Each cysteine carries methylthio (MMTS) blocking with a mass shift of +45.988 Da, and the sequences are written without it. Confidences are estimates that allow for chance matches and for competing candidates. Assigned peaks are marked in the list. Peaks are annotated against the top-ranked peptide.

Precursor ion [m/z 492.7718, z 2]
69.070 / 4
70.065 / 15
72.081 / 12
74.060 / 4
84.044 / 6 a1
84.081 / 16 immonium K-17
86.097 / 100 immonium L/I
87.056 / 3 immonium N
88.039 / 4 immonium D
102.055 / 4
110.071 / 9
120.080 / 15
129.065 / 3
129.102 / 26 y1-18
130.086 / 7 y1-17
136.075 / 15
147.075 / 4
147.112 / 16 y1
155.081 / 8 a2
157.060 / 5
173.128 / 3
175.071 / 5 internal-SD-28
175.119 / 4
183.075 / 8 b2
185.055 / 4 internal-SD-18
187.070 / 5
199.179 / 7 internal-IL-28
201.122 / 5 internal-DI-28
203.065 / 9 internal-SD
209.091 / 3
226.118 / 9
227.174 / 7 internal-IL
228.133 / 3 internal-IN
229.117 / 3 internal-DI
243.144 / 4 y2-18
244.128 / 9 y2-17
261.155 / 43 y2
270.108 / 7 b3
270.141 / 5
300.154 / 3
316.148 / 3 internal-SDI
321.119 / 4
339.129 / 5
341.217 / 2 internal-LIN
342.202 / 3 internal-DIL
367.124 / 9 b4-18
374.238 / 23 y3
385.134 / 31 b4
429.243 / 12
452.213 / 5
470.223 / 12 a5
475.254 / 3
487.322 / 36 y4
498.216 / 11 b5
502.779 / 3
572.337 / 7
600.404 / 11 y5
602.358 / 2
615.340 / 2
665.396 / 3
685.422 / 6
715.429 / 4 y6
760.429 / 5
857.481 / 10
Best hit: [-17.0265]-QASDILINK
Confidence: secure
Mods: cyclisation to pyroglutamate on the N-terminus
Calculated mass: 983.5288 Da
Precursor mass error: +0.3 ppm
Share of listed intensity explained: 70%
Protein: 5-aminolevulinate synthase, mitochondrial (HEM1, P09950)
Position in protein: 432-440
Organism: Saccharomyces cerevisiae
Measured neutral mass: 983.529 Da
Order not fixed by the main ion series: Q1-A2

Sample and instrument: Derived from Saccharomyces cerevisiae. The sample: material: whole cell lysate, affinity pulldown eluate; medium: YPD; time: mid-exponential phase. enzyme=trypsin. MS instrument: Q Exactive.